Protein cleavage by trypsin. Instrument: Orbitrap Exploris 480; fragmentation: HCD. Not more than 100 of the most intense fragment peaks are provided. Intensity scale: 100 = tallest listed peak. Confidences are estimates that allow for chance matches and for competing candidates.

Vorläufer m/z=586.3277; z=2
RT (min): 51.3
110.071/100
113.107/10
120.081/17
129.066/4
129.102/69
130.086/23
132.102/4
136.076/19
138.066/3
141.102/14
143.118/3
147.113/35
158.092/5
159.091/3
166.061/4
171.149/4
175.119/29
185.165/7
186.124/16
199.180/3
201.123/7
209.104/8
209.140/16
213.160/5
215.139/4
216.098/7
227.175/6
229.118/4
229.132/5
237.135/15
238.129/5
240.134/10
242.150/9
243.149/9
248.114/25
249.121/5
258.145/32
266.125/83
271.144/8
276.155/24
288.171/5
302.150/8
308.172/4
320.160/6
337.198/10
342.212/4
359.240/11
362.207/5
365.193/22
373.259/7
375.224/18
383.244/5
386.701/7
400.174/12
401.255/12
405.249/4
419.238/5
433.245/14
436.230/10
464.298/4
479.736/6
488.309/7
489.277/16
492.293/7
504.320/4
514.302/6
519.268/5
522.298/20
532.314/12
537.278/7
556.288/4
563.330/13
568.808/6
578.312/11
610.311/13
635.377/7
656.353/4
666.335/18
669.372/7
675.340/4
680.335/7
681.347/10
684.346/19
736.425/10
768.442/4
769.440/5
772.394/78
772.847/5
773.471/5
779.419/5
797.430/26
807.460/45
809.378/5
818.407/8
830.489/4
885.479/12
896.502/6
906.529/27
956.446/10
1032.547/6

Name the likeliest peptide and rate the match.
GAHVATFLVEK
Assignment confidence: high
Lower-ranked matches: -

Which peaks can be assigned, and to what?
110.07  immonium H
266.13  b3
129.10  y1-H2O
807.46  y7
147.11  y1
258.15  y2-H2O
906.53  y8
797.43  b8
248.11  b3-H2O
276.16  y2
130.09  y1-NH3
365.19  b4
522.30  y9++
684.35  b7
666.34  b7-H2O
375.22  y3
120.08  immonium F
209.14  int(HV-CO)
237.14  int(HV)
433.25  int(ATFL)
436.23  b5
736.43  y6
337.20  a4
302.15  int(ATF-H2O)
209.10  int(AH)
537.28  b6
488.31  y4
201.12  int(VE-CO)
185.17  int(LV-CO)
635.38  y5
896.50  b9
320.16  int(ATF)
769.44  a8
519.27  b6-H2O
213.16  int(LV)
362.21  int(TFL)
779.42  b8-H2O
238.13  a3
249.12  int(TF)
229.12  int(VE)
308.17  int(AHV)
129.07  b2
656.35  a7

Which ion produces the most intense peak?
The peak at m/z 110.071 is immonium H: the immonium ion of histidine.